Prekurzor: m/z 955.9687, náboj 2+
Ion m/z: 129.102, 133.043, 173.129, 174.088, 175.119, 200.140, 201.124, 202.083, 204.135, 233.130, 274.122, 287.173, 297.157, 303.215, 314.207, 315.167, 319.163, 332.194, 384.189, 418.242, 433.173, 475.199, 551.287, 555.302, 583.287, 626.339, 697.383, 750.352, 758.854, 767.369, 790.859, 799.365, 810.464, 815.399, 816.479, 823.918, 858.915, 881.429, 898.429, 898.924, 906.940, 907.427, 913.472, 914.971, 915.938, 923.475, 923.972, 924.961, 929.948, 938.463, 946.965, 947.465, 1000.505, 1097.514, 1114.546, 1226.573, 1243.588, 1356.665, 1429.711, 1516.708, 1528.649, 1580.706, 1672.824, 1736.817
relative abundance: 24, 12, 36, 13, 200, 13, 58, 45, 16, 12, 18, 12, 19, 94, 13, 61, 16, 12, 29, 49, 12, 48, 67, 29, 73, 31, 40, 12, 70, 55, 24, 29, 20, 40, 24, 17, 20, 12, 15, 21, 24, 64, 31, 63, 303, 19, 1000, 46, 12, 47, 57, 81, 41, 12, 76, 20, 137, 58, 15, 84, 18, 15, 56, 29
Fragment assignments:
y1	175.119
y3	418.242
y6	816.479
y9 2+	583.287
y13 2+	799.365
b2	201.124
b3	314.207
b15	1736.817
y9-CH4SO 2+	551.287
y13-NH3	1580.706
y13-CH4SO 2+	767.369
y13-NH3 2+	790.859
b8-H2O	815.399
b15-CH4SO	1672.824
a2	173.129
precursor-CH4SO 2+	923.972
precursor-H2O 2+	946.965
precursor-NH3 2+	947.465
int(PYGD)	433.173
Hits: {"SILPYGDSM(ox)DRIEKDR": 0.90}
Mods: oxidation on M9 | Elemental formula: C80H131N23O29S | Calculated monoisotopic mass: 1909.9204 Da | Error: +1.3 ppm | Bonds covered: 6 of 15 | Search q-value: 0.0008 | Source protein: Collagen alpha-1(XVII) chain (COL17A1, Q9UMD9) | Location: 508-523 | Neutral mass: 1909.923 Da | Order not shown by the fragments: S1-I2, P4-D7, S8-D10, R11-E13, K14-D15

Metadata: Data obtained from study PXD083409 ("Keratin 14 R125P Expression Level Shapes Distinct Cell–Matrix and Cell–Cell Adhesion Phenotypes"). This one is from Homo sapiens. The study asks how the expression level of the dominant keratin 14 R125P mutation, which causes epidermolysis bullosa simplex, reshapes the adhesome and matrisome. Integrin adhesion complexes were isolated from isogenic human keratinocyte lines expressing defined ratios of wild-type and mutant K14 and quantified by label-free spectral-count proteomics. Sample details: material: integrin adhesion complexes from keratinocytes; time: 72 h culture; extract: DTBP-crosslinked integrin adhesion complex isolation, in-gel trypsin digestion. Protease for the digest: trypsin. Mass spectrometer used: Q Exactive HF.